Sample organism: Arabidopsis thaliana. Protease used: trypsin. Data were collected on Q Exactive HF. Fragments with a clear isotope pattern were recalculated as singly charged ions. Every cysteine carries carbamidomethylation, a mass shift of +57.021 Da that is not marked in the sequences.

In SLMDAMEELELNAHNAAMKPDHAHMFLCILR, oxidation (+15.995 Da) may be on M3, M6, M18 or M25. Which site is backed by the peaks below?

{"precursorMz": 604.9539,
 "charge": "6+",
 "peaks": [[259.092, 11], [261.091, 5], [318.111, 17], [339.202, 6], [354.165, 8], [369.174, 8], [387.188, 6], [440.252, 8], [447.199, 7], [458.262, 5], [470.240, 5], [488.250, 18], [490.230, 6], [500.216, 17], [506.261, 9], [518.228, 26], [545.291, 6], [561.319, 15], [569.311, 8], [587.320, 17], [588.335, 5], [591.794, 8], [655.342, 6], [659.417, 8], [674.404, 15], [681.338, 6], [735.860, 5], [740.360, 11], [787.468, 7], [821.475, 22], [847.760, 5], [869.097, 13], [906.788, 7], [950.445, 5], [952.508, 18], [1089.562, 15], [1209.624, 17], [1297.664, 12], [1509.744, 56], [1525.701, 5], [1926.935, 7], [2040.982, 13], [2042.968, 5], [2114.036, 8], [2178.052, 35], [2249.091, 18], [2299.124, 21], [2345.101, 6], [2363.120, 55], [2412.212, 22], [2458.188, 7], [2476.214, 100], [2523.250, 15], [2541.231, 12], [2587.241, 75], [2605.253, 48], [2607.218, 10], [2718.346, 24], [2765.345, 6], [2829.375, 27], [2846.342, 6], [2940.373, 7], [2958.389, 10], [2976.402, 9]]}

The assignment to M18 agrees with y7 at 952.508, y8 at 1089.562 and y12 at 1509.744, while the assignment to M25 does not. When tested against y20 at 2363.120, y21 at 2476.214 and y22 at 2605.253, the placement at M18 holds and the placement at M6 does not. y20 at 2363.120, y21 at 2476.214 and y22 at 2605.253 will fit M18 but will not fit M3. The site is M18, and the peptide is written SLMDAMEELELNAHNAAM[Oxidation]KPDHAHMFLCILR.

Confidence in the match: 95%
Matched peaks: {"259.092": "internal EE", "261.091": "internal ME", "318.111": "internal MDA", "447.199": "b4", "490.230": "a5", "500.216": "b5-H2O", "518.228": "b5", "545.291": "y8^2", "561.319": "y4", "674.404": "y5", "821.475": "y6", "869.097": "y22^3", "906.788": "y23^3", "952.508": "y7", "1089.562": "y8", "1297.664": "y10", "1509.744": "y12", "1926.935": "y16", "2040.982": "y17", "2178.052": "y18", "2249.091": "y19", "2299.124": "y20-CH4SO", "2345.101": "y20-H2O", "2363.120": "y20", "2412.212": "y21-CH4SO", "2458.188": "y21-H2O", "2476.214": "y21", "2587.241": "y22-H2O", "2605.253": "y22", "2718.346": "y23", "2829.375": "y24-H2O", "2958.389": "y25-H2O", "2976.402": "y25"}